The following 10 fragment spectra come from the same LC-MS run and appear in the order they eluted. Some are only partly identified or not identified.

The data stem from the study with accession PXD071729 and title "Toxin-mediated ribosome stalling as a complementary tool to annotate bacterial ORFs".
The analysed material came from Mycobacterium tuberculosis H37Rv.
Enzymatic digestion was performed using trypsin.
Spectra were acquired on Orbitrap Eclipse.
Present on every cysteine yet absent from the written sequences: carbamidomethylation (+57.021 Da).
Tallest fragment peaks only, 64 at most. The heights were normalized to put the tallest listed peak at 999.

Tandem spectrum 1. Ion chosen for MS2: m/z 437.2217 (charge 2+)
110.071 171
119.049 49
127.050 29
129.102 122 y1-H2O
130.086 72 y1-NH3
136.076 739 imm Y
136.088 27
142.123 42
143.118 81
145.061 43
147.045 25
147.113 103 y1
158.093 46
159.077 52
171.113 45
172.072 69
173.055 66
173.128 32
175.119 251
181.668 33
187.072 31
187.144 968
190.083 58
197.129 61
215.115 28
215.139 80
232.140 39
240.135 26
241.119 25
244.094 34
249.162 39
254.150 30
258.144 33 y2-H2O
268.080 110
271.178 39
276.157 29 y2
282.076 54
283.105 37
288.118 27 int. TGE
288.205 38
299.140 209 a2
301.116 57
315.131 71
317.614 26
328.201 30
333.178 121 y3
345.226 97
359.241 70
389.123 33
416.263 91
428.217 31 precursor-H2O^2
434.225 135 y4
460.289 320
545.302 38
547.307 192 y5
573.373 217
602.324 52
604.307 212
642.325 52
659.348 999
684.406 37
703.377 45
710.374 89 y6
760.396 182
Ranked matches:
#1 YYLTGEK - almost certain, 99%

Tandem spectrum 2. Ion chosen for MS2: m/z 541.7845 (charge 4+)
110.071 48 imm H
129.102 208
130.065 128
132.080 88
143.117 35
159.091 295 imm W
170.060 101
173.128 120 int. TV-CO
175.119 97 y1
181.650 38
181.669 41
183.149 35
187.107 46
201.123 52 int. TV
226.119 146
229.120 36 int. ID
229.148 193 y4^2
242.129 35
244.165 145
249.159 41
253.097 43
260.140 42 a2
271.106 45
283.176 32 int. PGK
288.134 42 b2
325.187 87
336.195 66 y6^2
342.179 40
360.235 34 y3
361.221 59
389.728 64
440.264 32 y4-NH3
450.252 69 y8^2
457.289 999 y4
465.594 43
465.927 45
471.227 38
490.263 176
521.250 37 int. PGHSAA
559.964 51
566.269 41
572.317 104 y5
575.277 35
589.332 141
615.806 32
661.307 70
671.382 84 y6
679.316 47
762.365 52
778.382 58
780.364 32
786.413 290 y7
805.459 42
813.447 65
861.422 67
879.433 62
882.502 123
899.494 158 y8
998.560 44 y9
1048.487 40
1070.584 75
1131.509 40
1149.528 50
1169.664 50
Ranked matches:
#1 WTVTPGHSAAGTVIDVDPGKR - highly likely, 90%

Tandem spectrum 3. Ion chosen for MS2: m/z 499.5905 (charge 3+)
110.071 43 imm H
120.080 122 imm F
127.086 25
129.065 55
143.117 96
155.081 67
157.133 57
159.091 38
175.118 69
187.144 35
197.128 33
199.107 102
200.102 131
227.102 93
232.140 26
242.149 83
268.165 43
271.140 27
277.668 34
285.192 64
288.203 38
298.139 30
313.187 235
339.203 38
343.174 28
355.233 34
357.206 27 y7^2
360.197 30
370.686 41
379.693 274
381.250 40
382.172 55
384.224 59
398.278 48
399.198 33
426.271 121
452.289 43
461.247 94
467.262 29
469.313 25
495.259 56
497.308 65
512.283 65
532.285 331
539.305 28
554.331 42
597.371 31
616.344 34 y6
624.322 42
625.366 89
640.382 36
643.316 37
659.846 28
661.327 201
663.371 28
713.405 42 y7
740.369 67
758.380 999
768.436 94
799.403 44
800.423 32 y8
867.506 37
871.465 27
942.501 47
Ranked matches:
#1 FPSLHDSPPMLAGK - about even, 60%
#2 AGAALDYSALYPAGR isolated at M+1 - less likely, 5%

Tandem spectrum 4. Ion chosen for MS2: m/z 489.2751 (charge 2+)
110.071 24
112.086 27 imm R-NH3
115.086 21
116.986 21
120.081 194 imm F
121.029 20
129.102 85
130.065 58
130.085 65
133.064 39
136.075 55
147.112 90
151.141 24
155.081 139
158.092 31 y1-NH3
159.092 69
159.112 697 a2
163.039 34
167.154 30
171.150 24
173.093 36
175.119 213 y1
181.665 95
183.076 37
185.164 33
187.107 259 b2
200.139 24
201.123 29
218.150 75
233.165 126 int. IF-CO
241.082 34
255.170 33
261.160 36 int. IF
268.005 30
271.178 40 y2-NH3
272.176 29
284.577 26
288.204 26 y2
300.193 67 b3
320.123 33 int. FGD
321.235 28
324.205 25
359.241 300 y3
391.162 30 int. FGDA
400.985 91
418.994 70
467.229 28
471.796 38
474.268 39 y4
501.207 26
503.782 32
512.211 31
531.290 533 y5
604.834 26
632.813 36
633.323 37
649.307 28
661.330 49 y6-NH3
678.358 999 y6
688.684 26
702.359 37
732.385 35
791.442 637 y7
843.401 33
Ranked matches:
#1 SVIFGDALR - almost certain, 99%

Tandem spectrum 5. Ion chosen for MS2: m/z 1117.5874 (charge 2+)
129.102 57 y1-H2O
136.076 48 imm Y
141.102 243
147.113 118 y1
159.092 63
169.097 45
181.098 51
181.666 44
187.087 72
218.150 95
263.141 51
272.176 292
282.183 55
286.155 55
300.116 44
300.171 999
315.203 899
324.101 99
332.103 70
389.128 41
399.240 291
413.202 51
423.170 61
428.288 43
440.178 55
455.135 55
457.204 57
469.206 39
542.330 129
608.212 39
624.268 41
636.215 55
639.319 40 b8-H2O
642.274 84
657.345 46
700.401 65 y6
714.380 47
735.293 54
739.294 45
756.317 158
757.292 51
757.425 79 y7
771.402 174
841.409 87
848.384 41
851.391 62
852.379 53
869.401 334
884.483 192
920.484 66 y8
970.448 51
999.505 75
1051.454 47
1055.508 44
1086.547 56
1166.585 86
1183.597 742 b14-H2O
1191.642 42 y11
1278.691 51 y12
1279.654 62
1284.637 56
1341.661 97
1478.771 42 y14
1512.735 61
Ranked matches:
#1 AVGADGSVVTVSGTLYGPQLSQK - highly likely, 90%

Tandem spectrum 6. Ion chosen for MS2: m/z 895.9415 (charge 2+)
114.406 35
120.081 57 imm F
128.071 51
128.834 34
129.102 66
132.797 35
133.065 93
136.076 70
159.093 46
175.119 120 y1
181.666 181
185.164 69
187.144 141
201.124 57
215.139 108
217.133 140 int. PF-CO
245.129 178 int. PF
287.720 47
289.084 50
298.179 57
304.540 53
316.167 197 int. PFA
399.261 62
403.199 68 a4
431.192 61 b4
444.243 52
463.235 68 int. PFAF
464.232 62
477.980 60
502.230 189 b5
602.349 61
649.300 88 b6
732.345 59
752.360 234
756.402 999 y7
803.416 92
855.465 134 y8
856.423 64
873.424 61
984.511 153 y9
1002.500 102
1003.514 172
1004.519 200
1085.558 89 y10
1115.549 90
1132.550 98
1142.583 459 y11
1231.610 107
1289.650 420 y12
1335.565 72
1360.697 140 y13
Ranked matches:
#1 ADPFAFGTEVPPQTASR - almost certain, 99%

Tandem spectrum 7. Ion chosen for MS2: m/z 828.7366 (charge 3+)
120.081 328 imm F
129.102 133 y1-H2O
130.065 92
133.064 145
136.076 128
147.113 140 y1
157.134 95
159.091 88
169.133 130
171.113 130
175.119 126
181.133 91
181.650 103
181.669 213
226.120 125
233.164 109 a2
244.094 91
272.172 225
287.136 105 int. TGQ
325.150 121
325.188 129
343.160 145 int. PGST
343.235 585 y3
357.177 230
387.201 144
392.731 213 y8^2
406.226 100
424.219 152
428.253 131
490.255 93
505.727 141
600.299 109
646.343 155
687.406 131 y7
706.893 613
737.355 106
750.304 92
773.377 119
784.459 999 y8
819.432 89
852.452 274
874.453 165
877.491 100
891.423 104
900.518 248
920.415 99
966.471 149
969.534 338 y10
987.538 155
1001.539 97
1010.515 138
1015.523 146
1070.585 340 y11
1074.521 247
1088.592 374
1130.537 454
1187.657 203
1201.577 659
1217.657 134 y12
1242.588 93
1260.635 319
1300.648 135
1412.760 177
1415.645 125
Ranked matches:
#1 FLSQNM[+15.9949]MAAEQFTGQPGSTVPVK - about even, 45%
#2 FLSQNMM[+15.9949]AAEQFTGQPGSTVPVK - about even, 45%

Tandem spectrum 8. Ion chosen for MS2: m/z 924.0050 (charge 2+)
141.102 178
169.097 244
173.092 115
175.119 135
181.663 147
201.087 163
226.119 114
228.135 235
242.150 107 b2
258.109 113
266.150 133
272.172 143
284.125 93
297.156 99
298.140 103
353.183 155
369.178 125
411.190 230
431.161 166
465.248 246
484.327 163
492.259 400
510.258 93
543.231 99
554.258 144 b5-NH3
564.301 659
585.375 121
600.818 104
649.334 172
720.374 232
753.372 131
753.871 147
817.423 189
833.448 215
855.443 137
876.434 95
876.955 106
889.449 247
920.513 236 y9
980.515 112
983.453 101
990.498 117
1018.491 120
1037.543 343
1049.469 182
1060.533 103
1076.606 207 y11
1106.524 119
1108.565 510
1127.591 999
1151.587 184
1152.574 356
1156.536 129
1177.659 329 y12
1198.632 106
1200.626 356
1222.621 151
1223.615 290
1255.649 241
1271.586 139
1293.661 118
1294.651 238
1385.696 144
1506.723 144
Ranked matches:
#1 LQNTNVTGVFLTAQAAAK - about even, 60%
#2 DKIDRPFGVTSLETIR - less likely, 10%
Likely also present: LNNPDAANGFILDGYPR (2+, m/z 923.96): y1 175.119, b2 228.135, y2 272.172, y4 492.259, y7 833.448, y8 980.515, y9 1037.543, y10 1151.587, y11 1222.621, y12 1293.661

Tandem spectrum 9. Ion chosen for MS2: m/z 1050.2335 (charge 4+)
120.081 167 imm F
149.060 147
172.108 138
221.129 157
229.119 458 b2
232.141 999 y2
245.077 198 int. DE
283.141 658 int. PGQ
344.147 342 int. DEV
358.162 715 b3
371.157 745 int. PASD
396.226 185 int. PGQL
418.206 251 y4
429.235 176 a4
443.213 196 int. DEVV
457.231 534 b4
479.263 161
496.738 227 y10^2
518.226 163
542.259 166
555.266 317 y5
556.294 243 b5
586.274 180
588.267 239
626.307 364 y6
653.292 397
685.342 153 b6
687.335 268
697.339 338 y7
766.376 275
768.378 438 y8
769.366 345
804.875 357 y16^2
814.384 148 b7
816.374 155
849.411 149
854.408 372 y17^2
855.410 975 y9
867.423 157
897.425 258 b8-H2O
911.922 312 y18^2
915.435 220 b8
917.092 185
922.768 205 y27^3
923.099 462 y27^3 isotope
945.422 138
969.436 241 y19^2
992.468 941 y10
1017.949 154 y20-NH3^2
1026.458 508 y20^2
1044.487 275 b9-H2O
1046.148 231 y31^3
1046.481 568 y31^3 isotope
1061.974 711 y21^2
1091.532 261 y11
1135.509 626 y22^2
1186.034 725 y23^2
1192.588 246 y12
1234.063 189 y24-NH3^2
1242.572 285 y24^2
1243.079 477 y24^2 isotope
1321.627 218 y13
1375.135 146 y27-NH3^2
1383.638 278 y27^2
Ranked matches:
#1 LDEVVEETFPASDPGQLTFANDDVATDETVHSAAAHADGR - almost certain, 99%

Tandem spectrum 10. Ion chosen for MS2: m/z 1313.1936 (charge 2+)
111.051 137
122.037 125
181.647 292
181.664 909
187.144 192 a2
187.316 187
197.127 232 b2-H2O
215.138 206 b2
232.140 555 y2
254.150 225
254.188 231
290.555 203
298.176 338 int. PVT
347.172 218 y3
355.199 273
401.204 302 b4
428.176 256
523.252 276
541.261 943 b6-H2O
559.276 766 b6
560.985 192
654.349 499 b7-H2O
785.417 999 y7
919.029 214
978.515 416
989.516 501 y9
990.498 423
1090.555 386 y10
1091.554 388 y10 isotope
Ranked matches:
#1 TIADTGIPVTPVEQLTGFPEVLDGR - highly likely, 90%